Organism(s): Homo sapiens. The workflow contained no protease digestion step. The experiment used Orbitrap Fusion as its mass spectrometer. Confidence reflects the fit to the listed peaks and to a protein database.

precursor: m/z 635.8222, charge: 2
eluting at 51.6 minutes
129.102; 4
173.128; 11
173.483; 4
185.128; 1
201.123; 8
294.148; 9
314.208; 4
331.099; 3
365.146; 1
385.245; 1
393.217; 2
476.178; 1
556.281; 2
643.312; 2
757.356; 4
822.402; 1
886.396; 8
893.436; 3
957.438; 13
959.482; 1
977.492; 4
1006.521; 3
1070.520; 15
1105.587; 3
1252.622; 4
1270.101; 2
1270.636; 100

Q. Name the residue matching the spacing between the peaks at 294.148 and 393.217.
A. A residue mass of 99.068, that of valine (V), matches the observed gap of 99.069.

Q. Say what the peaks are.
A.
m/z 1270.64: parent
m/z 1070.52: y9
m/z 957.44: y8
m/z 173.13: a2
m/z 294.15: y2
m/z 201.12: b2
m/z 886.40: y7
m/z 977.49: b9
m/z 314.21: b3
m/z 757.36: y6
m/z 893.44: y8-CH4SO
m/z 1006.52: y9-CH4SO
m/z 1105.59: b10
m/z 393.22: y3
m/z 643.31: y5
m/z 556.28: y4
m/z 385.25: b4
m/z 185.13: internal LA
m/z 365.15: internal NSY
m/z 959.48: b9-H2O
m/z 822.40: y7-CH4SO

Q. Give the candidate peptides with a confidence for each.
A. SLLAENSYVKM[+15.9949]
Chance of being right: 99%

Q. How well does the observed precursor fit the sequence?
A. The theoretical m/z is 635.8210, which gives an error of +1.9 ppm.

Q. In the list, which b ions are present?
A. b2, b3, b4, b9 and b10.

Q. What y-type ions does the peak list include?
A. y2, y3, y4, y5, y6, y7, y8 and y9.

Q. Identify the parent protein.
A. AP-3 complex subunit delta-1 (AP3D1, O14617), residues 923 to 933.